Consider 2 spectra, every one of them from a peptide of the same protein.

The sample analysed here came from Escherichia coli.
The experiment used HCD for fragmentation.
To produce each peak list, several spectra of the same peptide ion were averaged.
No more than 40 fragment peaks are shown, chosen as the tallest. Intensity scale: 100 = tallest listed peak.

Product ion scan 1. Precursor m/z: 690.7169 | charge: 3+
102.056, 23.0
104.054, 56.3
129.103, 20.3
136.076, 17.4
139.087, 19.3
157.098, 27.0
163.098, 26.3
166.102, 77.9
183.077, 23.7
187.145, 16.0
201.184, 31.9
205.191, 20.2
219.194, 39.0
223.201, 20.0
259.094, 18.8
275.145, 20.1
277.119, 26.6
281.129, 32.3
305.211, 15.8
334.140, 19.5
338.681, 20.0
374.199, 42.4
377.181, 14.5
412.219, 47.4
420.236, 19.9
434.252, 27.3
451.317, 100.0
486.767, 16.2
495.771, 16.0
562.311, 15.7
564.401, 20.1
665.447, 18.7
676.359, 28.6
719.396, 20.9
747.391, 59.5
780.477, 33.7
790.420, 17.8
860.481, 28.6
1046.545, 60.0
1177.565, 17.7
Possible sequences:
* [+304.2054]-EQNALEGMLDTLK[+304.2054] (99%)
Labelled peaks:
- y1 +K[+304.2054], 451.32
- y2 +L, 564.40
- y3 +T, 665.45
- y4 +D, 780.48
- b1 +[+304.2054]-E, 434.25
- b2 +Q, 562.31
- b3 +N, 676.36
- b4 +A, 747.39
- b5 +L, 860.48
- b7 +EG, 1046.55
- b8 +M, 1177.57
- a4, 719.40
- immonium E, 102.06
- immonium M, 104.05
- intact tag, 305.21

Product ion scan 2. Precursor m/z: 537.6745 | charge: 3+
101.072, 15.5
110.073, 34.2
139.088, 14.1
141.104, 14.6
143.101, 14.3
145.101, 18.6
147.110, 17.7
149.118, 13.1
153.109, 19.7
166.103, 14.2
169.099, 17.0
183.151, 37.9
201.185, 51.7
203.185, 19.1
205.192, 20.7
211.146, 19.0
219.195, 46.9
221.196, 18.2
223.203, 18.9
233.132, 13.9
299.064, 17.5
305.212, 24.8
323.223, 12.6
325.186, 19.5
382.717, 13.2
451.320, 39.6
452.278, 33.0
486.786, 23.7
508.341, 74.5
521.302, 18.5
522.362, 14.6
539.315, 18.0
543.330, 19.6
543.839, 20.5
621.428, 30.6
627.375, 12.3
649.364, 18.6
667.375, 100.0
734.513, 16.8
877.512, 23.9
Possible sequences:
* [+304.2054]-FSQPLLLGK[+304.2054] (99%)
Labelled peaks:
- y1 +K[+304.2054], 451.32
- y2 +G, 508.34
- y3 +L, 621.43
- y4 +L, 734.51
- b1 +[+304.2054]-F, 452.28
- b2 +S, 539.32
- b3 +Q, 667.38
- b5 +PL, 877.51
- b2-18, 521.30
- b3-18, 649.36
- immonium Q, 101.07
- intact tag, 305.21

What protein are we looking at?
Malate dehydrogenase (mdh, P61889).

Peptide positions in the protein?
FSQPLLLGK (264-272), EQNALEGMLDTLK (288-300).

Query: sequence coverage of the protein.
Residues covered: 22; residues in the protein: 312; coverage: 7%.